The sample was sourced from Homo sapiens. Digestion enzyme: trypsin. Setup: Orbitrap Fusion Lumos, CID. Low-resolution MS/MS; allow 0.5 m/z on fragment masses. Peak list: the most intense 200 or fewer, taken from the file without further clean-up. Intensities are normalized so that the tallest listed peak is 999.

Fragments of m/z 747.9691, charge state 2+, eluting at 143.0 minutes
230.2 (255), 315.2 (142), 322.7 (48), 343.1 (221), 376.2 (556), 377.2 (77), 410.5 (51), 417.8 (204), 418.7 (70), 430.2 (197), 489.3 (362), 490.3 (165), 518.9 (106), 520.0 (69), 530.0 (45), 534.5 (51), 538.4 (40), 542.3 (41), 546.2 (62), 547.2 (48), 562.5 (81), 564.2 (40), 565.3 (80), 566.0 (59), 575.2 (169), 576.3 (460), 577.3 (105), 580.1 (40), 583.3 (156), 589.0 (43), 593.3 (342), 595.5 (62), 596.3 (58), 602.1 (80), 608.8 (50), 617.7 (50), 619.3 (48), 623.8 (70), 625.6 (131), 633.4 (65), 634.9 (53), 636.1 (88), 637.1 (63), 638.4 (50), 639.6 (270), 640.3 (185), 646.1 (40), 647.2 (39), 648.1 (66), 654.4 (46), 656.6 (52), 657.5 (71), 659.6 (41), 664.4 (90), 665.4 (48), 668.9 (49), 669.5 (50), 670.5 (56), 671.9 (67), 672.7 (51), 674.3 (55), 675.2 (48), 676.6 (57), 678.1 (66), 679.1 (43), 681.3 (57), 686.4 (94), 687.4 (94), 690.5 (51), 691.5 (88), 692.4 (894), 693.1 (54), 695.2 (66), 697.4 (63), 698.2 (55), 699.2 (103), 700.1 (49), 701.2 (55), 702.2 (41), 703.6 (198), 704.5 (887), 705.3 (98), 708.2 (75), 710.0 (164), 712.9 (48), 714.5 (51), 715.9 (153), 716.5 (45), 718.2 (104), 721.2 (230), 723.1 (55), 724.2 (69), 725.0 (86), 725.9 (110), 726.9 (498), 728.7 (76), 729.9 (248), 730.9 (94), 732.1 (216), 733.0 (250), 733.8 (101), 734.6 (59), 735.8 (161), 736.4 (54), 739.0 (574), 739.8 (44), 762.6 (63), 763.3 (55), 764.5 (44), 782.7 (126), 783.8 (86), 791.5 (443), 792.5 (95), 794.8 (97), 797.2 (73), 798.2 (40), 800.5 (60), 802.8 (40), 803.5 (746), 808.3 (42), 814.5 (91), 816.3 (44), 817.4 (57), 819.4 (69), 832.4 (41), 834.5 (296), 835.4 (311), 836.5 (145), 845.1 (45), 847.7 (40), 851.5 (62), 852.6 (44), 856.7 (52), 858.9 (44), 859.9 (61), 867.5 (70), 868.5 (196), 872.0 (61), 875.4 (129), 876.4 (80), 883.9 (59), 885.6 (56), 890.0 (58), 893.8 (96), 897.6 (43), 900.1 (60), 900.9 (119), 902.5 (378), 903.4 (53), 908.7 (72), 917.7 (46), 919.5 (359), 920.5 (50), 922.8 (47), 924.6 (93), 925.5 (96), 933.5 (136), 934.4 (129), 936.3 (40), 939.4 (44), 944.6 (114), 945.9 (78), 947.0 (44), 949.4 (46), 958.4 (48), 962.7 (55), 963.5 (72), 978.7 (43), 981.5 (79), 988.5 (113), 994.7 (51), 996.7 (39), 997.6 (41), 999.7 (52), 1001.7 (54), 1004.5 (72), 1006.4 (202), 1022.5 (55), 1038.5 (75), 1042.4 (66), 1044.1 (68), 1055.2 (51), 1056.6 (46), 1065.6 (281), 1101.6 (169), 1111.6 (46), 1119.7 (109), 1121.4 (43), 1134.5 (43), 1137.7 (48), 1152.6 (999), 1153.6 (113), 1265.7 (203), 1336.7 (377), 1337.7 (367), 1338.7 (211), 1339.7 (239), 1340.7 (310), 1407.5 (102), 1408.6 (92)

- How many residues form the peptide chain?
  A total of 9 residues.

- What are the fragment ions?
  315.2: a1, 343.1: b1, 376.2: y1, 377.2: y1 isotope, 430.2: b2, 489.3: y2, 565.3: a3, 576.3: y3, 577.3: y3 isotope, 593.3: b3, 687.4: y4-NH3, 692.4: b4, 704.5: y4, 705.3: y4 isotope, 739.0: precursor-H2O^2, 791.5: b5, 792.5: b5 isotope, 803.5: y5, 885.6: y6-NH3, 902.5: y6, 903.4: y6 isotope, 919.5: b6, 920.5: b6 isotope, 988.5: b7-H2O, 1006.4: b7, 1065.6: y7, 1101.6: b8-H2O, 1119.7: b8, 1152.6: y8, 1153.6: y8 isotope

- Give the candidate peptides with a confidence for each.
  (+229.16)-ISYVVQSLK(+229.16)
Probability correct: 0.99

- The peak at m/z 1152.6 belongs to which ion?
  Ion y8 is the peak at m/z 1152.6: the last 8 residues (SYVVQSLK), charge 1+.